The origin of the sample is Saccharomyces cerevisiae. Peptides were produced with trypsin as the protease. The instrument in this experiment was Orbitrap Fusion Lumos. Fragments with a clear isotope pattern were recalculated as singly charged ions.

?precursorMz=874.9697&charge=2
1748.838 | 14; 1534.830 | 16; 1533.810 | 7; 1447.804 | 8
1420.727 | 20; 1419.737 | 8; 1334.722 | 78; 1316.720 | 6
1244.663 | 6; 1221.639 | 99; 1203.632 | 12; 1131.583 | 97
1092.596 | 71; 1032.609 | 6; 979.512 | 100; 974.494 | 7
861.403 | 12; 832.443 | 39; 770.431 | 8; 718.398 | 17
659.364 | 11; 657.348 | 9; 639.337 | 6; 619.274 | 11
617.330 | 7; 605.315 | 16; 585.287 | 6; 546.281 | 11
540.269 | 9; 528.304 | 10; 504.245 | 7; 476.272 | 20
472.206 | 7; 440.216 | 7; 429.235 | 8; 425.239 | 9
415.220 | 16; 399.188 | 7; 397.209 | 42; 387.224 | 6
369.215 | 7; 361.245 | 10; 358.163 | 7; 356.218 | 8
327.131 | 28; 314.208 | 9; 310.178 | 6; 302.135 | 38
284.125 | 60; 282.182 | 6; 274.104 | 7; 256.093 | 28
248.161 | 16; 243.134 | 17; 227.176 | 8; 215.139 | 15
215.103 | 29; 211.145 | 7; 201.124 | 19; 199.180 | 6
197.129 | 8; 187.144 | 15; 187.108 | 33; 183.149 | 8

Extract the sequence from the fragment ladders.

The neutral mass is 1747.925 Da for the 2+ precursor at m/z 874.9697.

From the C-terminus, the y series, with water plus one proton (19.018) as its origin:
y2 248.161: +229.143 = possibly K + T (order not shown)
y3 361.245: +113.084 = L/I
y4 476.272: +115.027 = D
y5 605.315: +129.043 = E
y6 718.398: +113.083 = L/I
y7 832.443: +114.045 = N
y8 979.512: +147.069 = F
y9 1092.596: +113.084 = L/I
y10 1221.639: +129.043 = E
y11 1334.722: +113.083 = L/I
y12 1447.804: +113.082 = L/I
y13 1534.830: +87.026 = S
Beyond the last y ion, up to the whole peptide (MH+): 214.10 = possibly D + V (order not shown)

With a proton (1.007) as the starting point, the b ladder from the N-terminus reads:
b2 215.103: +214.096 = possibly D + V (order not shown)
b3 302.135: +87.032 = S
b4 415.220: +113.085 = L/I
b5 528.304: +113.084 = L/I
b6 657.348: +129.044 = E
b7 770.431: +113.083 = L/I

Together the steps give (214.096 Da)SLLELFNLEDL(229.143 Da), with each open stretch written as its mass. I and L are not distinguished.

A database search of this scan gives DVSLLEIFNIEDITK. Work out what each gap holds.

DV weighs 214.095, for the gap of 214.096.
TK weighs 229.143, for the gap of 229.143.
Whole peptide: calculated 1747.924 Da, measured 1747.925.

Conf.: very high
Assignments: a2 187.108; internal-IT-28 187.144; internal-IT-18 197.129; internal-LL-28 199.180; internal-SL 201.124; b2 215.103; internal-IT 215.139; internal-LL 227.176; internal-LE 243.134; y2 248.161; b3-18 284.125; b3 302.135; internal-SLL 314.208; internal-LLE 356.218; internal-IED 358.163; y3 361.245; a4 387.224; b4-18 397.209; b4 415.220; internal-NIED 472.206; y4 476.272; internal-EIFN 504.245; b5 528.304; y5 605.315; b6-18 639.337; b6 657.348; y6 718.398; b7 770.431; y7 832.443; y8 979.512; y9 1092.596; y10-18 1203.632; y10 1221.639; y11-18 1316.720; y11 1334.722; y12 1447.804; y13 1534.830